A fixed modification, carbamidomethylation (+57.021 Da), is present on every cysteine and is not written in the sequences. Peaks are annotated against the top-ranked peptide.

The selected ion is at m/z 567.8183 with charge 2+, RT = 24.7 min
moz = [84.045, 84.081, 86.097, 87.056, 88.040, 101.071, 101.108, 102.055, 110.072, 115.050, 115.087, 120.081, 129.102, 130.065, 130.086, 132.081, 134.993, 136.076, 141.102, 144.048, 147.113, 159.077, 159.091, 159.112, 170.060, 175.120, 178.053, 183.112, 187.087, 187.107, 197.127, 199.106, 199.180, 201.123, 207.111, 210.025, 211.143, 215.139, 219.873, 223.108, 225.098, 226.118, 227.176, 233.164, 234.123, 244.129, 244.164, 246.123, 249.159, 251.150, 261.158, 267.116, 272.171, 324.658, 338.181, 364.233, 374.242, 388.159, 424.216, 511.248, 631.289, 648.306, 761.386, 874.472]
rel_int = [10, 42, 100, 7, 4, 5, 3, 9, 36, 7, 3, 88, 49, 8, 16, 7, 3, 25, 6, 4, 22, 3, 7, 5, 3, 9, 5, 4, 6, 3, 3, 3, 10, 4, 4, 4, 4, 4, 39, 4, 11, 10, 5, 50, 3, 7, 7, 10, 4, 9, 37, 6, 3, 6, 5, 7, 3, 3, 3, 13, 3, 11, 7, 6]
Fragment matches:
84.08 immonium K-NH3
86.10 immonium L/I
87.06 immonium N
101.11 immonium K
110.07 immonium H
120.08 immonium F
129.10 y1-H2O
130.09 y1-NH3
136.08 immonium Y
147.11 y1
199.18 int. LL-CO
225.10 int. HS
227.18 int. LL
233.16 a2
244.13 y2-NH3
251.15 int. LH
261.16 b2
324.66 y5²⁺
338.18 int. LHS
364.23 int. LLH
374.24 b3
388.16 int. HSY
424.22 y3
511.25 y4
631.29 y5-NH3
648.31 y5
761.39 y6
874.47 b7
Call: FLLLHSYNK
Estimated probability: 99%
Could also be: none
Modifications: none
Molecular formula: C55H83N13O13
Monoisotopic mass: 1133.6233 Da
Error: -1.1 ppm
Share of listed intensity explained: 72%
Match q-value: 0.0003
Source protein: Erythrocyte membrane-associated antigen (PF3D7_0703500, Q8IC35)
Taxon: Plasmodium falciparum
Order not fixed by the main ion series: F1-L2

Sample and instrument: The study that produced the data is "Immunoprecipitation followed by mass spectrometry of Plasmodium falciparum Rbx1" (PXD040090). The biological material was derived from Plasmodium falciparum 3D7. The sample: genotype: episomal PfRbx1-myc expression; treatment: Myc-Trap immunoprecipitation; extract: anti-Myc immunoprecipitate eluate. Peptides were produced with trypsin as the protease. The mass spectrometer used was Q Exactive HF, with HCD as the fragmentation method.